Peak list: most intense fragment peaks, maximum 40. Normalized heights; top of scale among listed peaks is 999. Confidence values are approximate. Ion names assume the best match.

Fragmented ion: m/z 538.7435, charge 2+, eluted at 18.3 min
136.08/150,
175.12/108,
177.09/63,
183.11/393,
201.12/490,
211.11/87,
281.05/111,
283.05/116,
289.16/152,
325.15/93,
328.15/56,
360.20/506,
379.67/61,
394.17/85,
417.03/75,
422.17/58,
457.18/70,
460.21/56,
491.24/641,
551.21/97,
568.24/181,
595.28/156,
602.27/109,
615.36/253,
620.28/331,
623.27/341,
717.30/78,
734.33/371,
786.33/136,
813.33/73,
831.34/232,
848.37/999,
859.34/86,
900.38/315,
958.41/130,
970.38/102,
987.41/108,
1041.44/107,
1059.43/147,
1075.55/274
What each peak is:
y1 +R: 175.12
y2 +N: 289.16
y3 +A: 360.20
y4 +M: 491.24
y5 +E: 620.28
y6 +N: 734.33
y7 +N: 848.37
y5-H2O: 602.27
y7-NH3: 831.34
b2-H2O: 211.11
b3-H2O: 325.15
b5-H2O: 568.24
a2: 201.12
Assignment: EVNNEMANR
Confidence in the match: 99%
Modified residues: none; Formula: C41H69N15O17S; Theoretical neutral mass: 1075.4717 Da; Explained intensity: 54%; Bonds covered: 7 of 8; From protein: CYFIP-related Rac1 interactor A (CYRIA, Q9H0Q0); Neutral mass: 1075.472 Da; Stretches of unproven order: E1-V2
Looks chimeric with: HAHNYYNSA, 2+, precursor 538.73. Ions: y2 177.09, b4 460.21, b5 623.27, b6 786.33, b7 900.38, b8 987.41

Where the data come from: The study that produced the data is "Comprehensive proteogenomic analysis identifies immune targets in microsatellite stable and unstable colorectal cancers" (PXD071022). The sample was obtained from Homo sapiens. Conditions of this sample: material: primary tumor tissue (colon); clinical group: colorectal adenocarcinoma; extract: HLA class I peptides (W6/32 immunoprecipitation). No digest: the peptides were measured without adding a protease. Data were collected on Orbitrap Ascend.